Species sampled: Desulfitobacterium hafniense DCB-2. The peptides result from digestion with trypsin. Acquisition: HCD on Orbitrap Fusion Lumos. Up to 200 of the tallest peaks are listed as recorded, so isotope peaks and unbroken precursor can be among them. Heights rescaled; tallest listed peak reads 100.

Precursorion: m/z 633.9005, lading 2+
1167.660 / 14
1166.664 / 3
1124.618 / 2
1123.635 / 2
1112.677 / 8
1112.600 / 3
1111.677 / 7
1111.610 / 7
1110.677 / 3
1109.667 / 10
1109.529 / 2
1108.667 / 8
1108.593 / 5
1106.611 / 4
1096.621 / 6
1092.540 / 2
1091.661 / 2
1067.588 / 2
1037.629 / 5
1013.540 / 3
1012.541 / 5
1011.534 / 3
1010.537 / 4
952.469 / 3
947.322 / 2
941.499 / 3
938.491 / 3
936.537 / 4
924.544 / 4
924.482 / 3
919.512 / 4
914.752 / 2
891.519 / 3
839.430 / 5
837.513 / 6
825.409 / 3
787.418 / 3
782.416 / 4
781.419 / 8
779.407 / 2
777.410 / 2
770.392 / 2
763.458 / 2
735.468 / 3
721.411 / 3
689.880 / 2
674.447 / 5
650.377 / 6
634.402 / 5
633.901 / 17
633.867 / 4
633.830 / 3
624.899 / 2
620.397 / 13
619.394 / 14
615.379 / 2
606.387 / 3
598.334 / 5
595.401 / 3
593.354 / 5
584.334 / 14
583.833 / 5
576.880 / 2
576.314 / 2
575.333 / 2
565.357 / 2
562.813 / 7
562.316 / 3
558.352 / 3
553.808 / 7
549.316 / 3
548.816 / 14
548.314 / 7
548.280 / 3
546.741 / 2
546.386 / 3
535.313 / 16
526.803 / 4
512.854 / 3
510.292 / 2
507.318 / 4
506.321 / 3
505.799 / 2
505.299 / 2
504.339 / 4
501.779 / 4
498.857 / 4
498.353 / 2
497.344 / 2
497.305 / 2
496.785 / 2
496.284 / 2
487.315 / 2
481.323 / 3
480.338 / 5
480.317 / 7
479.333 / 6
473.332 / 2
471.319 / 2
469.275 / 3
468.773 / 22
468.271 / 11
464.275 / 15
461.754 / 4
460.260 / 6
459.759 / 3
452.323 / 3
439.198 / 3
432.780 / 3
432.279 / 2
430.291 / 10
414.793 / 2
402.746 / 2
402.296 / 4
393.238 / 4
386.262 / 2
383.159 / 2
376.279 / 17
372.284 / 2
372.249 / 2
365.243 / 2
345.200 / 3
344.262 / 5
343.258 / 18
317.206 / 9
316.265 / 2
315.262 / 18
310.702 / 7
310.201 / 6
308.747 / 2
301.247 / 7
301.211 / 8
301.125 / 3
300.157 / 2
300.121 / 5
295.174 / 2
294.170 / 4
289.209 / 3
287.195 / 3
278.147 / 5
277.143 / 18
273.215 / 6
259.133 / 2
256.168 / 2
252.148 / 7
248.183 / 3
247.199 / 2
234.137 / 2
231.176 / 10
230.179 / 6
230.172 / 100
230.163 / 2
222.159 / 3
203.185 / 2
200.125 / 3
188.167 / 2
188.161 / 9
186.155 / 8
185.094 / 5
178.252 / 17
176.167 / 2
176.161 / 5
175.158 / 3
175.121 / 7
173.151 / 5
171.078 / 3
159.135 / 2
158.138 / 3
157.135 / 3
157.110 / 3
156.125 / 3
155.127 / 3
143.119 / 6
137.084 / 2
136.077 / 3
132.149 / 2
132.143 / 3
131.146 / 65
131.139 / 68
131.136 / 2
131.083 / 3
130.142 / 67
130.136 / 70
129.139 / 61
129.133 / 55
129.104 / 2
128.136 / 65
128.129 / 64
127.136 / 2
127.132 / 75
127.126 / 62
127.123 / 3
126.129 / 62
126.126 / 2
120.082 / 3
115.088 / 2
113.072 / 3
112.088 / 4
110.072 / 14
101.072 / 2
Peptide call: [+229.1629]-LSQYGIK[+229.1629]
Confidence: toss-up, 50%
Other contenders: [+229.1629]-LSNSLFK[+229.1629] (long shot, 15%); [+229.1629]-LSYQGIK[+229.1629] (long shot, 10%); other (long shot, 25%)
Ion assignments (first sequence):
101.072  Q immonium
126.126  reporter ion
126.129  reporter ion
127.123  reporter ion
127.126  reporter ion
127.132  reporter ion
127.136  reporter ion
128.129  reporter ion
128.136  reporter ion
129.133  reporter ion
129.139  reporter ion
130.136  reporter ion
130.142  reporter ion
131.136  reporter ion
131.139  reporter ion
131.146  reporter ion
132.143  reporter ion isotope
132.149  reporter ion isotope
136.077  Y immonium
230.172  whole tag
231.176  whole tag isotope
315.262  a1
316.265  a1 isotope
343.258  b1
344.262  b1 isotope
376.279  y1
402.296  a2
430.291  b2
546.386  y3
558.352  b3
624.899  parent-H2O++
633.901  parent++
634.402  parent++ isotope
721.411  b4
837.513  y5
891.519  b6
924.544  y6